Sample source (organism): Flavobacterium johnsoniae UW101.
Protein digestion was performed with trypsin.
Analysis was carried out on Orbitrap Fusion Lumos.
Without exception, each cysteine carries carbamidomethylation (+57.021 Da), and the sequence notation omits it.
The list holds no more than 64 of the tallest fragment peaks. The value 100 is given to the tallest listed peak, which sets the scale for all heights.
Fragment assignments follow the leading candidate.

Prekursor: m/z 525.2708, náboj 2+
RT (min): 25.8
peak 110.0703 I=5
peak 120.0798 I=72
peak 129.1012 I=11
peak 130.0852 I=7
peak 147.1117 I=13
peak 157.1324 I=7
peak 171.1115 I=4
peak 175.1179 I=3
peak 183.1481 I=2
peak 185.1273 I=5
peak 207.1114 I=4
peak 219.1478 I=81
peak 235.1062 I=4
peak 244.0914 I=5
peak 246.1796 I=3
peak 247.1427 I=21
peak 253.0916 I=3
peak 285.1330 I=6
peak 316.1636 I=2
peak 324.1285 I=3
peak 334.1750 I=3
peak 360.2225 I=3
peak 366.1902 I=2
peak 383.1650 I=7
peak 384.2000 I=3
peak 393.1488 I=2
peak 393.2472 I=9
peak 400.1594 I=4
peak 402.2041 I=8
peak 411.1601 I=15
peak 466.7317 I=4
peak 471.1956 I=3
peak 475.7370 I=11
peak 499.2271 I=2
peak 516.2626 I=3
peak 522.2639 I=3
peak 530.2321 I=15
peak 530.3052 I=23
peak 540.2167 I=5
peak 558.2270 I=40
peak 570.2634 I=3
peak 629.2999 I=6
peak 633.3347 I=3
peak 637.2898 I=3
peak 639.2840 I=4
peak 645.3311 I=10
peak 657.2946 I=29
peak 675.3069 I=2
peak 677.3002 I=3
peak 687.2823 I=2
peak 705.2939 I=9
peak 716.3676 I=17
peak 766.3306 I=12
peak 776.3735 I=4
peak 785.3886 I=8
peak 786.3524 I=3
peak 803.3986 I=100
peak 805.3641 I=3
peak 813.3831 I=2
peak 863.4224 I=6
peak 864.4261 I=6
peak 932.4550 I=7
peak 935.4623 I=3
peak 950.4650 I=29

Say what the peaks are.
- y1, 147.1117
- y2, 246.1796
- y3, 393.2472
- y4, 530.3052
- y5, 645.3311
- y6, 716.3676
- y7, 803.3986
- y7 2+, 402.2041
- y8, 950.4650
- y8 2+, 475.7370
- b2, 247.1427
- b3, 334.1750
- b6, 657.2946
- y1-H2O, 129.1012
- y1-NH3, 130.0852
- y7-H2O, 785.3886
- y8-H2O, 932.4550
- y8-H2O 2+, 466.7317
- b3-H2O, 316.1636
- b6-H2O, 639.2840
- b7-H2O, 786.3524
- a2, 219.1478
- a6, 629.2999
- precursor-H2O 2+, 516.2626
- FS-CO internal, 207.1114
- FS internal, 235.1062
- DH internal, 253.0916
- HF internal, 285.1330
- ADH internal, 324.1285
- HFV internal, 384.2000
- DHF internal, 400.1594
- SADH internal, 411.1601
- ADHF internal, 471.1956
- DHFV internal, 499.2271
- Imm-H, 110.0703
- Imm-F, 120.0798

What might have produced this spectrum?
VFSADHFVK
Conf.: confident

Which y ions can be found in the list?
y1, y2, y3, y4, y5, y6, y7 and y8.

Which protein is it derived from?
Uncharacterized protein (Fjoh_3571, A5FDY8), residues 5 to 13.

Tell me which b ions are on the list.
b2, b3 and b6.